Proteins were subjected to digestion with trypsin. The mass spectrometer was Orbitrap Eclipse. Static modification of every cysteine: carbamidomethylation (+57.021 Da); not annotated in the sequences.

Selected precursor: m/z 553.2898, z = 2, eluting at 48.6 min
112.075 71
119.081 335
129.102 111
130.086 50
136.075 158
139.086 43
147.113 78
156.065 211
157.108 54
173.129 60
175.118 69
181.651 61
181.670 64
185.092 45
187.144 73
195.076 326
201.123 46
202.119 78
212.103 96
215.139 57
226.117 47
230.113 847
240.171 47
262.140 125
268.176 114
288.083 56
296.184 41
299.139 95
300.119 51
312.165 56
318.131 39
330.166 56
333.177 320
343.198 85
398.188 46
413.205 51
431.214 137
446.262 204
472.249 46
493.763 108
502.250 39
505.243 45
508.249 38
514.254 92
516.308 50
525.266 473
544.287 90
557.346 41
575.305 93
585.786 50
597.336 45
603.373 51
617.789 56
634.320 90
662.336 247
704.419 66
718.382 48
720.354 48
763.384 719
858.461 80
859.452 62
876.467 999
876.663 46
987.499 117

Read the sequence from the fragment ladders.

At charge 2+, a precursor m/z of 553.2898 gives a neutral mass of 1104.565 Da.

In the y series, reading runs from the C-terminus and begins at water plus a proton (19.018):
y1 147.113: +128.095 = K
y2 262.140: +115.027 = D
y3 333.177: +71.037 = A
y4 446.262: +113.085 = L/I
y5 575.305: +129.043 = E
y6 662.336: +87.031 = S
y7 763.384: +101.048 = T
y8 876.467: +113.083 = L/I
Subtracting the last y ion from MH+: 229.11 = possibly Q + T (order not shown)

The b series is read from the N-terminus and starts from a proton (1.007):
b2 230.113: +229.106 = possibly Q + T (order not shown)
b3 343.198: +113.085 = L/I

What the steps support is (229.106 Da)LTSELADK; they leave the rest open. L = Leu or Ile.

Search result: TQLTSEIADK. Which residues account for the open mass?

TQ accounts for the 229.106 gap (calc. 229.106).
Peptide mass: 1104.566 Da (calculated).

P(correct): 0.99
Fragment ions:
m/z 147.113: y1
m/z 262.140: y2
m/z 333.177: y3
m/z 446.262: y4
m/z 575.305: y5
m/z 662.336: y6
m/z 763.384: y7
m/z 876.467: y8
m/z 230.113: b2
m/z 343.198: b3
m/z 129.102: y1-H2O
m/z 130.086: y1-NH3
m/z 858.461: y8-H2O
m/z 987.499: y9-NH3
m/z 493.763: y9-H2O++
m/z 212.103: b2-H2O
m/z 514.254: b5-NH3
m/z 202.119: a2
m/z 544.287: prec-H2O++
m/z 187.144: internal-LT-CO
m/z 215.139: internal-LT
m/z 300.119: internal-TSE-H2O
m/z 318.131: internal-TSE
m/z 330.166: internal-SEI
m/z 431.214: internal-LTSE